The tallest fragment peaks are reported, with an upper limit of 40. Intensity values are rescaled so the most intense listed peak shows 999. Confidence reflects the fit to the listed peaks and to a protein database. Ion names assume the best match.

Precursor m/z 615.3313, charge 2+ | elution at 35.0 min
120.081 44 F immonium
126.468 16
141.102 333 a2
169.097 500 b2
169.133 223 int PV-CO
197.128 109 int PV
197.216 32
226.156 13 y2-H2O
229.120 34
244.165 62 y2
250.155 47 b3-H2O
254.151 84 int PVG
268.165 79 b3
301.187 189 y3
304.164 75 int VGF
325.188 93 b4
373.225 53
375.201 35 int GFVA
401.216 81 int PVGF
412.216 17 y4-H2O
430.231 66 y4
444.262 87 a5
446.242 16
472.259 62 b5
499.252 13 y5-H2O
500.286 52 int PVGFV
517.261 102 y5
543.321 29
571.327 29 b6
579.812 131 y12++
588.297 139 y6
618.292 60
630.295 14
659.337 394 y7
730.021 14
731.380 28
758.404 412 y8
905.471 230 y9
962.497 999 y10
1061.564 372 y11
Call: APVGFVAASEGPK
Confidence: near certain
Calculated mass: 1228.6452 Da
Explained intensity: 94%
Bonds covered: 11 of 12
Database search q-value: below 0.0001
Source protein: Pre-mRNA-splicing factor SYF1 (SMACR_03797, A0A8S9A7B1)
Protein positions: 792-804
Taxon: Sordaria macrospora

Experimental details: Organism of origin: Sordaria macrospora. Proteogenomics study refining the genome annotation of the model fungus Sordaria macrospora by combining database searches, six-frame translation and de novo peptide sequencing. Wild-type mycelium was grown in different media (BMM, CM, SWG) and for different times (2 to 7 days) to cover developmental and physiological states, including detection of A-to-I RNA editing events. Experimental condition: strain: R19027 (wild type); genotype: wild type; genome: PRJNA391581; material: mycelium; time: 7 days; medium: BMM liquid medium; method: trypsin digestion, pH 8. The protease here was trypsin.